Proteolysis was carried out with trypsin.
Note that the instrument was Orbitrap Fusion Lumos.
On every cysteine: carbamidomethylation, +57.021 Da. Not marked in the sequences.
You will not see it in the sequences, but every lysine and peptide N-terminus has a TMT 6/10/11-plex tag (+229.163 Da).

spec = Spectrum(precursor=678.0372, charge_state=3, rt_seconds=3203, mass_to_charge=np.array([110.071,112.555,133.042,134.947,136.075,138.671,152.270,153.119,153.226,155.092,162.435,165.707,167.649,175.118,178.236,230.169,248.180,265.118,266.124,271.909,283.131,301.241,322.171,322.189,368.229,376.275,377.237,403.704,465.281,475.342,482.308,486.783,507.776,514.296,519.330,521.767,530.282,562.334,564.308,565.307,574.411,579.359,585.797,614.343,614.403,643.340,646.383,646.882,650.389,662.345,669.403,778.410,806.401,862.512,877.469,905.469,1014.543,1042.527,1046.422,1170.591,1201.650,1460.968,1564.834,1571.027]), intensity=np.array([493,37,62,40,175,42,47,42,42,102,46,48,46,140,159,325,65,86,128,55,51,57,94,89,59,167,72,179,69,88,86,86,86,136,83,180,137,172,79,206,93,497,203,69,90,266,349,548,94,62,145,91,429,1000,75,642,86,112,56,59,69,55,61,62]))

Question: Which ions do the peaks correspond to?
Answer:
175.118	y1
482.308	y4
579.359	y5
862.512	y8
377.237	b1
514.296	b2
643.340	b3
322.171	b3^2
806.401	b4
403.704	b4^2
905.469	b5
1042.527	b6
521.767	b6^2
1170.591	b7
585.797	b7^2
368.229	y3-NH3
465.281	y4-NH3
562.334	y5-NH3
486.783	y9-H2O^2
778.410	a4
877.469	a5
1014.543	a6
266.124	internal HQ
110.071	immonium H
136.075	immonium Y
230.169	whole tag

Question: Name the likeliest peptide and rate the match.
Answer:
1. FHEYVHQPSVPPPLR: secure, 99%

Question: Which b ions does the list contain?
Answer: b1, b2, b3, b4, b5, b6 and b7.

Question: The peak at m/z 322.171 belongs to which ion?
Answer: The ion b3^2 gives the peak at m/z 322.171; it corresponds to the first 3 residues (FHE), charge 2+.